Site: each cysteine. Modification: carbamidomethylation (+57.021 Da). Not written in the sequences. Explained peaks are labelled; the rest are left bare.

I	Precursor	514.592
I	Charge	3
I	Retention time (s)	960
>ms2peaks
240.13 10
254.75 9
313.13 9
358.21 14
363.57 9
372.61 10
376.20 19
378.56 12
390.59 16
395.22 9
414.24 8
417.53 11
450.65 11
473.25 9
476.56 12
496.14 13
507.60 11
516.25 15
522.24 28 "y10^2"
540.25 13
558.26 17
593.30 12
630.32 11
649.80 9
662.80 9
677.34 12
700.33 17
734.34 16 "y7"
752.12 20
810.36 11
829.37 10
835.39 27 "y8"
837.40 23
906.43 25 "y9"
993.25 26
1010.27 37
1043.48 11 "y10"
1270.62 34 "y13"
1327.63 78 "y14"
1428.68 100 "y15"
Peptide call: LTGGAVHATDATNASR (very likely)
Mods: none
Chemical formula: C62H104N22O24
Calculated mass: 1540.7594 Da
Backbone bonds with an ion: 7 of 15
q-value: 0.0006
Order not fixed by the main ion series: G4-V6, D10-R16

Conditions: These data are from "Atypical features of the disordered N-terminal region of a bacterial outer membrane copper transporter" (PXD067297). The sample analysed here came from Caulobacter vibrioides NA1000. Digestion of the proteins employed trypsin. The instrument in this experiment was timsTOF Pro.